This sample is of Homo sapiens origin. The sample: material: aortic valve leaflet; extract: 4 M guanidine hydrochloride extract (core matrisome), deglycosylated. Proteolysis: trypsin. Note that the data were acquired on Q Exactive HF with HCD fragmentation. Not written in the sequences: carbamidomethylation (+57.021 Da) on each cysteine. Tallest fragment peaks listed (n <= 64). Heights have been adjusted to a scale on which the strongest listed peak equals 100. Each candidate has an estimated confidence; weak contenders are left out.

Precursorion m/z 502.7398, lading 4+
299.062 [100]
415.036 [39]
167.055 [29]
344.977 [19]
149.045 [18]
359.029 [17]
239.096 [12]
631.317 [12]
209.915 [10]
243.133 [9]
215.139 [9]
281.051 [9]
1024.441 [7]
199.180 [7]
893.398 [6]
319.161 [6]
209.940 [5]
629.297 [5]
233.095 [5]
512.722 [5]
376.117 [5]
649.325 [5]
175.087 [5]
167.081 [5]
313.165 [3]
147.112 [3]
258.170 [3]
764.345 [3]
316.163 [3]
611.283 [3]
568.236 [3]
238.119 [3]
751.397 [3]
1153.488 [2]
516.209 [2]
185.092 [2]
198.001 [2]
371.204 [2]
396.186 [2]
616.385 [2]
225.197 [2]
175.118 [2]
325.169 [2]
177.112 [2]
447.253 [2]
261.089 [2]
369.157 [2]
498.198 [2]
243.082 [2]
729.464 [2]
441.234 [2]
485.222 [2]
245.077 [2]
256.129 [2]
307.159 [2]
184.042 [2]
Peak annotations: [(147.112, "y1+ +K"), (319.161, "y3+ +GD"), (447.253, "y4+ +K"), (649.325, "y5+ +W[Oxidation]"), (325.169, "y5++"), (764.345, "y6+ +D"), (893.398, "y7+ +E"), (1024.441, "y8+ +M"), (512.722, "y8++"), (1153.488, "y9+ +E"), (516.209, "b5+"), (629.297, "b6+ +L"), (631.317, "y5-H2O+"), (316.163, "y5-H2O++"), (568.236, "y9-H2O++"), (369.157, "b4-H2O+"), (498.198, "b5-H2O+"), (611.283, "b6-H2O+")]
Putative IDs:
1. MGPTELLIEMEDW[Oxidation]KGDK | 0.98
Molecular formula: C87H138N20O30S2
Explained intensity: 17%
Protein match: Fibrinogen beta chain (FGB, P02675)
Residues: 335-351
Protein's organism: Homo sapiens
Measured neutral mass: 2006.930 Da
Order not fixed by the main ion series: M1-E5, G15-D16